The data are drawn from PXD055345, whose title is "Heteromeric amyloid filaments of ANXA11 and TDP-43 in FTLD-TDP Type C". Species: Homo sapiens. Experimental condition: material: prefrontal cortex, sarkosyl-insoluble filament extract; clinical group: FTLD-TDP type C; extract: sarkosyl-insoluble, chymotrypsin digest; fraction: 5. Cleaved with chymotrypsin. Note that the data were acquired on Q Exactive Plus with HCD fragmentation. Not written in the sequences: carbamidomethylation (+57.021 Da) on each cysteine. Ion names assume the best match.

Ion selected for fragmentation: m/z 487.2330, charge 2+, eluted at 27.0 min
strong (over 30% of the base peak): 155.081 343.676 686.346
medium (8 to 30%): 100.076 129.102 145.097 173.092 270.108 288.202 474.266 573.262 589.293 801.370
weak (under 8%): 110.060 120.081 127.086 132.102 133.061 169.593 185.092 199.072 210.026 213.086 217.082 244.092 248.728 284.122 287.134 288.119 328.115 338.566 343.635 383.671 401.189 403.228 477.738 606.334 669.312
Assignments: y1 = 132.10; y2 = 288.20; y3 = 403.23; y4 = 474.27; y5 = 589.29; y6 = 686.35; y6++ = 343.68; y7 = 801.37; y7++ = 401.19; b2 = 173.09; b3 = 288.12; y6-NH3 = 669.31; b2-H2O = 155.08; b3-H2O = 270.11; a2 = 145.10; int(DP-CO) = 185.09; int(TD-H2O) = 199.07; int(DP) = 213.09; int(TD) = 217.08; int(PDA) = 284.12; int(DPD) = 328.12
Likeliest peptide: ATDPDADRL (confidence 99%)
Modified residues: none; Calculated monoisotopic mass: 972.4512 Da; Mass error: +0.2 ppm; Intensity explained: 86%; Bond coverage: 7 of 8; Protein match: Glucose 1,6-bisphosphate synthase (PGM2L1, Q6PCE3); Protein positions: 330-338; Precursor neutral mass: 972.451 Da